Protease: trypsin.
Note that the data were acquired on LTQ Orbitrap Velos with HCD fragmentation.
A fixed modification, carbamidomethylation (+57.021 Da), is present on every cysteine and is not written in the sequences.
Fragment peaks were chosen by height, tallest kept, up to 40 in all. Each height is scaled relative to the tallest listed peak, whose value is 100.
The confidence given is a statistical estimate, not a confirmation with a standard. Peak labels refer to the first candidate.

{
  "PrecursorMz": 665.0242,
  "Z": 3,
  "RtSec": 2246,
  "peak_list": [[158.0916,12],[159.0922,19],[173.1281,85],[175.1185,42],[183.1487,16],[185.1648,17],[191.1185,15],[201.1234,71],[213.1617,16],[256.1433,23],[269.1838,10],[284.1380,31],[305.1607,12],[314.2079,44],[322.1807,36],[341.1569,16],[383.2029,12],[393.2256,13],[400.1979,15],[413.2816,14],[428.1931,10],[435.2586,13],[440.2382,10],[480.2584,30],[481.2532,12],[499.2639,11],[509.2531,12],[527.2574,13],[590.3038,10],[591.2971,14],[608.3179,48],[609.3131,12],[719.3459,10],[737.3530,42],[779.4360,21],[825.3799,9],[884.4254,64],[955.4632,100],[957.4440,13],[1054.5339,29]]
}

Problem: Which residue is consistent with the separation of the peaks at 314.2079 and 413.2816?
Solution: The gap comes to 99.0737. The residue that fits is valine (V), residue mass 99.0684.

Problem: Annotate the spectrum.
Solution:
m/z 955.4632: y8
m/z 173.1281: a2
m/z 201.1234: b2
m/z 884.4254: y7
m/z 608.3179: y5
m/z 314.2079: b3
m/z 737.3530: y6
m/z 175.1185: y1
m/z 284.1380: internal PW
m/z 480.2584: y4
m/z 1054.5339: y9
m/z 256.1433: internal PW-CO
m/z 159.0922: immonium W
m/z 185.1648: internal IV-CO
m/z 213.1617: internal IV
m/z 413.2816: b4
m/z 591.2971: y5-NH3
m/z 393.2256: y3
m/z 158.0916: y1-NH3
m/z 305.1607: y2-NH3
m/z 428.1931: internal SGPW
m/z 590.3038: y5-H2O
m/z 719.3459: y6-H2O

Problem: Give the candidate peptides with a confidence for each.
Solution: SLIVVSGPWVAFEQSAFR
Reliability: 99%
Other candidates: nothing close

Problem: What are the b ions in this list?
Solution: b2, b3 and b4.

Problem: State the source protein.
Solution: Beta-crystallin B1 (Crybb1, Q9WVJ5), residues 91 to 108.

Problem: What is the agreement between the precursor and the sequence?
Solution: A theoretical m/z of 665.0229 puts the error at +1.9 ppm.